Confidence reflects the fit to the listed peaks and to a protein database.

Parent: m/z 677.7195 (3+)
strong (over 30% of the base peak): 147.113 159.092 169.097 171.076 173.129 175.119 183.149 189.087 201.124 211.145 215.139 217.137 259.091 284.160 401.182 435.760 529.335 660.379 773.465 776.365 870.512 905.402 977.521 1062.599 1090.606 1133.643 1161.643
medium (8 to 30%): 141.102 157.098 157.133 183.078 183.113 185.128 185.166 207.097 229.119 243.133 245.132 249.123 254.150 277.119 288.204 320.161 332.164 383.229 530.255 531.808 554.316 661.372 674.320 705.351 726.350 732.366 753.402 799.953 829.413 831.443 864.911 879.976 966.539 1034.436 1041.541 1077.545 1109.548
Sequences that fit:
  VGYLARPYGLAPIMPSVVK [0.99]
Modifications: none; Molecular formula: C96H155N23O23S; Backbone bonds with an ion: 12 of 18; Protein's organism: Myxococcus xanthus; Neutral mass: 2030.137 Da
Fragment annotation:
147.113 → y1
157.098 → b2
173.129 → y3 2+
284.160 → int. PSV
320.161 → b3
383.229 → int. PSVV
435.760 → y8 2+
529.335 → y5
660.379 → b6
773.465 → y7
799.953 → y15 2+
870.512 → y8
966.539 → y18 2+
977.521 → b9
1090.606 → b10
1133.643 → a11
1161.643 → b11

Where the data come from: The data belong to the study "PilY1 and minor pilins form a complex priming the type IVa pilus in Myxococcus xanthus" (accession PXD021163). Species of origin: Myxococcus xanthus DK 1622. The sample: strain: DK1622 derivative. The peptides result from digestion with trypsin. Tandem mass spectra were obtained on Q Exactive.